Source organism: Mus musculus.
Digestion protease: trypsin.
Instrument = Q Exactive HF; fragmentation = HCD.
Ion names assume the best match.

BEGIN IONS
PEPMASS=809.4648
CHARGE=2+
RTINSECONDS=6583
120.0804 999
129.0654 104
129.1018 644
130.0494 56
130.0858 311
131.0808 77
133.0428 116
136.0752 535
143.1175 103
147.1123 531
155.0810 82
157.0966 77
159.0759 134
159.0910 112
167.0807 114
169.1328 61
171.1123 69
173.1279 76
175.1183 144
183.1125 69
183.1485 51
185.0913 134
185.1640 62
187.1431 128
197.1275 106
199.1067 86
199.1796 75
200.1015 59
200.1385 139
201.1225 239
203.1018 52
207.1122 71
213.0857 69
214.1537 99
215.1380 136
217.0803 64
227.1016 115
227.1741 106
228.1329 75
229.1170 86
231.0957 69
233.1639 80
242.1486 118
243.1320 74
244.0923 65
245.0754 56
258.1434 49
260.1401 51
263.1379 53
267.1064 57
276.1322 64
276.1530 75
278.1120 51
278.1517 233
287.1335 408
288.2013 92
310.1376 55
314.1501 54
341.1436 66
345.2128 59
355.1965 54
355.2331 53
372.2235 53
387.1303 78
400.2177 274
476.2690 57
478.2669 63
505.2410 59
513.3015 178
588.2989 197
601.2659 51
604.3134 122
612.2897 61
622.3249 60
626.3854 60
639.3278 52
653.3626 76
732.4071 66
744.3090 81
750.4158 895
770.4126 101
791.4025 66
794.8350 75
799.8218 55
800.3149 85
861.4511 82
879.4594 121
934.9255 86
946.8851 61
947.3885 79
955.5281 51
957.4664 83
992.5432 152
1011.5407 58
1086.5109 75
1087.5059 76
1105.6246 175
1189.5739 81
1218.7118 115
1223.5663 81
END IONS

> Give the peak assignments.
| m/z | ion |
|---|---|
| 120.0804 | immonium F |
| 129.1018 | y1-H2O |
| 130.0858 | y1-NH3 |
| 131.0808 | a2 |
| 136.0752 | immonium Y |
| 147.1123 | y1 |
| 159.0759 | b2 |
| 199.1067 | int EP-CO |
| 199.1796 | int IL-CO |
| 200.1015 | int AQ |
| 214.1537 | int QI-CO |
| 215.1380 | int LE-CO |
| 227.1016 | int EP |
| 227.1741 | int IL |
| 242.1486 | int QI |
| 243.1320 | int LE |
| 287.1335 | b3 |
| 355.2331 | int QIL |
| 372.2235 | a4 |
| 400.2177 | b4 |
| 505.2410 | int PPYF |
| 513.3015 | b5 |
| 604.3134 | int PPYFV |
| 626.3854 | b6 |
| 653.3626 | y5 |
| 750.4158 | y6 |
| 861.4511 | y7-H2O |
| 879.4594 | y7 |
| 992.5432 | y8 |
| 1105.6246 | y9 |
| 1218.7118 | y10 |

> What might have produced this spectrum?
SAQILILEPPYFVK 99%

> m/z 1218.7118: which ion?
m/z 1218.7118 is y10: the last 10 residues (LILEPPYFVK), charge 1+.

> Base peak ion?
The peak at m/z 120.0804 is immonium F: the immonium ion of phenylalanine.

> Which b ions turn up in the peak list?
b2, b3, b4, b5 and b6.